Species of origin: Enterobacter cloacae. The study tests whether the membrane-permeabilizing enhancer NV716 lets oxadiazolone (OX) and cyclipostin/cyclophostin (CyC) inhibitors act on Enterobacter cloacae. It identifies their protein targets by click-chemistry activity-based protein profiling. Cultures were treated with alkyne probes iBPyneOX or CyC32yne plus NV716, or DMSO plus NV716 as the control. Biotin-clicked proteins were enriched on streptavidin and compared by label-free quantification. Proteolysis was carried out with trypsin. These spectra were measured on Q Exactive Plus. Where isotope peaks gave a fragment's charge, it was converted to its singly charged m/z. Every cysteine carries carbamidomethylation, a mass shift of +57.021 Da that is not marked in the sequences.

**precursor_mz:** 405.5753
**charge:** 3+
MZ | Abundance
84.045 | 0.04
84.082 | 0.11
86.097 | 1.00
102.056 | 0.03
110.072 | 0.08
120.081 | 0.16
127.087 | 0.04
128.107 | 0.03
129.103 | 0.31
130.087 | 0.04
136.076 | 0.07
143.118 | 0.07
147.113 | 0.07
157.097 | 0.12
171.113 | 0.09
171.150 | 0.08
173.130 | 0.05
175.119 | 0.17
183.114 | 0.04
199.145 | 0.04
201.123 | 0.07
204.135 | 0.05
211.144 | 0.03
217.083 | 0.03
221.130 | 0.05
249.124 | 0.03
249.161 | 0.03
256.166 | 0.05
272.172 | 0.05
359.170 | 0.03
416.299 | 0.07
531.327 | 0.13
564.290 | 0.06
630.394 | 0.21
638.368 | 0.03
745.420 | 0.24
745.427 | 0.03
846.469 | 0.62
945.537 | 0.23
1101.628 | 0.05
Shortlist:
1. LGVVTDVDLKR 0.50
2. IGVVTDVDLKR 0.50
Neutral mass: 1213.704 Da
Marked peaks (best match): 175.119 is y1; 416.299 is y3; 531.327 is y4; 630.394 is y5; 745.420 is y6; 846.469 is y7; 945.537 is y8; 1101.628 is y10; 171.113 is b2; 143.118 is a2; 129.103 is internal GV-CO; 157.097 is internal GV; 171.150 is internal VV-CO; 173.130 is internal VT-CO; 183.114 is internal VT-H2O; 199.145 is internal VV; 201.123 is internal VT; 217.083 is internal TD; 256.166 is internal GVV; 84.082 is imm. K-NH3; 86.097 is imm. L/I